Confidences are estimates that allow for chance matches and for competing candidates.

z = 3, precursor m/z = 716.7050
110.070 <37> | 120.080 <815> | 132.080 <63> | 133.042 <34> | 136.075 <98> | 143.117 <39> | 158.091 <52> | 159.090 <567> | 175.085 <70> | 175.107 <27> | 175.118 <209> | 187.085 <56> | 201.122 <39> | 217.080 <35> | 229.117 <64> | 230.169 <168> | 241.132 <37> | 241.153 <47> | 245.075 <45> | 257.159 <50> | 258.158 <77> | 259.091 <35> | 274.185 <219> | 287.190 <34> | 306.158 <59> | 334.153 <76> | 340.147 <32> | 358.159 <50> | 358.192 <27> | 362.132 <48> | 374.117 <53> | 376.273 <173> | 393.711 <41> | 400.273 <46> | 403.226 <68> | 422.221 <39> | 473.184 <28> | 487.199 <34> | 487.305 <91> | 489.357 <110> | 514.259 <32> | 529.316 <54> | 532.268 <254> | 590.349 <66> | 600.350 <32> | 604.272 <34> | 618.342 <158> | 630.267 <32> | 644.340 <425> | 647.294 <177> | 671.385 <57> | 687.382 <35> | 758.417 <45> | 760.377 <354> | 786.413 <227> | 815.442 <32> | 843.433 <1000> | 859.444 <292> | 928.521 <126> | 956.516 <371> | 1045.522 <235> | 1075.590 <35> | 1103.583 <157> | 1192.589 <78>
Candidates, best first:
- [TMT6plex]-GIEDAAGLFWVLDEEVR	high, 99%
Formula: C95[13C]4H151N22[15N]O30; Calculated monoisotopic mass: 2147.1102 Da; Mass error: -7.9 ppm; Intensity explained: 82%; Neutral mass: 2147.093 Da
What each peak is: 120.080 Imm-F, 158.091 y1-NH3+, 159.090 Imm-W, 175.118 y1+, 201.122 int. LD-CO, 217.080 int. ED-CO, 229.117 int. LD, 230.169 whole tag, 245.075 int. ED, 257.159 y2-NH3+, 259.091 int. EE, 274.185 y2+, 287.190 b1+, 306.158 int. FW-CO, 334.153 int. FW, 340.147 int. IED-H2O, 358.159 int. IED, 374.117 int. DEE, 400.273 b2+, 403.226 y3+, 473.184 int. DEEV, 487.199 int. LDEE, 514.259 y4-H2O+, 529.316 b3+, 532.268 y4+, 630.267 y5-NH3+, 644.340 b4+, 647.294 y5+, 758.417 a6+, 760.377 y6+, 786.413 b6+, 815.442 a7+, 843.433 b7+, 859.444 y7+, 928.521 a8+, 956.516 b8+, 1045.522 y8+, 1075.590 a9+, 1103.583 b9+, 1192.589 y9+

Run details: Proteolytic enzyme: trypsin. Method used for fragmentation: HCD.